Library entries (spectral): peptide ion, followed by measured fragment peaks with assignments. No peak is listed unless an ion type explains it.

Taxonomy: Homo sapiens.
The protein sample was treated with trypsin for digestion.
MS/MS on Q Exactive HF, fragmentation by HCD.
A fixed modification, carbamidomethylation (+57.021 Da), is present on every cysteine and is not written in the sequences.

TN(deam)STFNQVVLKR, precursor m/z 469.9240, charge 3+
101.07  18 = imm. Q
120.08  80 = imm. F
157.11  7 = y1-H2O+
175.07  7 = internal-N(deam)S-CO
175.12  56 = y1+
189.09  9 = a2+
199.07  19 = b2-H2O+
203.07  7 = internal-N(deam)S
217.08  35 = b2+
242.19  7 = internal-LK
243.11  11 = internal-NQ
262.12  12 = internal-FN
286.10  29 = b3-H2O+
303.21  21 = y2+
304.11  14 = b3+
416.30  49 = y3+
428.77  19 = y7++
493.80  7 = y8-NH3++
502.31  33 = y8++
515.37  100 = y4+
552.83  30 = y9++
596.34  24 = y10++
614.44  62 = y5+
653.86  37 = y11++
742.50  32 = y6+
794.34  10 = b7+
839.52  21 = y7-NH3+
856.54  60 = y7+
1003.61  22 = y8+
ID confidence: very strong